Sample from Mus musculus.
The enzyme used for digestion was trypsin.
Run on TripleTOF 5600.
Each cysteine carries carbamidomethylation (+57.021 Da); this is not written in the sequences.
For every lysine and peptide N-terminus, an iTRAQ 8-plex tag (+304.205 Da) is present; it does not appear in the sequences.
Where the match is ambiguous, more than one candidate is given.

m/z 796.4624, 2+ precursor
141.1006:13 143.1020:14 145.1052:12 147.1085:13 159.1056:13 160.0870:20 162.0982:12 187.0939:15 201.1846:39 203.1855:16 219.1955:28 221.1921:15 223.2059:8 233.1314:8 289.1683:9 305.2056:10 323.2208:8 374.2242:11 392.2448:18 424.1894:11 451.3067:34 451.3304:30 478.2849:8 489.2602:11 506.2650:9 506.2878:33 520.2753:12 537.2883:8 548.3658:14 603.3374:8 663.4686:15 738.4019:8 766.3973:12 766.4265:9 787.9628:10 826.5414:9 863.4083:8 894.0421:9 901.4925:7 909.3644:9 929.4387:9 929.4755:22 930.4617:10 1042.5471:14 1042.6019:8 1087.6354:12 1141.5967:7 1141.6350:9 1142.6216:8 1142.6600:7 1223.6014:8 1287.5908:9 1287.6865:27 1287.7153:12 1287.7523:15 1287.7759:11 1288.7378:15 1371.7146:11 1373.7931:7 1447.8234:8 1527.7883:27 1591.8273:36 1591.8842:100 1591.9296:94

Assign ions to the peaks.
663.4686 y3 +IVK, 826.5414 y4 +Y, 392.2448 b1 +S, 506.2878 b2 +N, 603.3374 b3 +P, 766.3973 b4 +Y, 929.4755 b5 +Y, 1042.5471 b6 +I, 1141.6350 b7 +V, 489.2602 b2-NH3, 478.2849 a2, 787.9628 parent-NH3++, 1591.9296 parent

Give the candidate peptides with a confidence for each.
SNPYYIVK, probability 99%

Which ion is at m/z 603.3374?
The annotation at m/z 603.3374 is b3, which stands for the first 3 residues (SNP), charge 1+.